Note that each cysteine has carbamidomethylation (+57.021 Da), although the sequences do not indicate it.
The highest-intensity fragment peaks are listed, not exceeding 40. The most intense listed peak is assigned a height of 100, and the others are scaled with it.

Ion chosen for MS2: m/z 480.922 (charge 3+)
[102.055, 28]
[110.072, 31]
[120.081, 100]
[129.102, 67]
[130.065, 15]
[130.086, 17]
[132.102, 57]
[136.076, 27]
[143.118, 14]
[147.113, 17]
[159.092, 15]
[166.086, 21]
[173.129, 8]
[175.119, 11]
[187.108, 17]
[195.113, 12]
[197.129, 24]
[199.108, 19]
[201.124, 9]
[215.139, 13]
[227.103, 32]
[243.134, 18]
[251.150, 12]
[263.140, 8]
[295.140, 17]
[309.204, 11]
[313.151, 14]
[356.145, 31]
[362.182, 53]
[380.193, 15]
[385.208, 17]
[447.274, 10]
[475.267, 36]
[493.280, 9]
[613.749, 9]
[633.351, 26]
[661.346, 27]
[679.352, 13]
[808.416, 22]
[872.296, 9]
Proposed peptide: EIHLWFKPEEL - 0.99
Modifications: none
Formula: C70H101N15O18
Matched intensity: 58%
Bonds covered: 5 of 10
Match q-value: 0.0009
Neutral mass: 1439.744 Da
Residues the ladder does not order: E1-I2, F6-E10
Fragment assignments: [(102.055, "a1"), (110.072, "immonium H"), (120.081, "immonium F"), (132.102, "y1"), (159.092, "immonium W"), (199.108, "internal PE-CO"), (215.139, "a2"), (227.103, "internal PE"), (243.134, "b2"), (251.150, "internal IH"), (356.145, "internal PEE"), (362.182, "b3-H2O"), (380.193, "b3"), (475.267, "b4-H2O"), (493.280, "b4"), (661.346, "b5-H2O"), (679.352, "b5"), (808.416, "b6-H2O")]

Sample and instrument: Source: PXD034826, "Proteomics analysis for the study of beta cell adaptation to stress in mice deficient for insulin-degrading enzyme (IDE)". The biological source of the sample is Mus musculus. The digesting enzyme was trypsin. Instrument for these spectra: timsTOF. Fragments with a clear isotope pattern were recalculated as singly charged ions.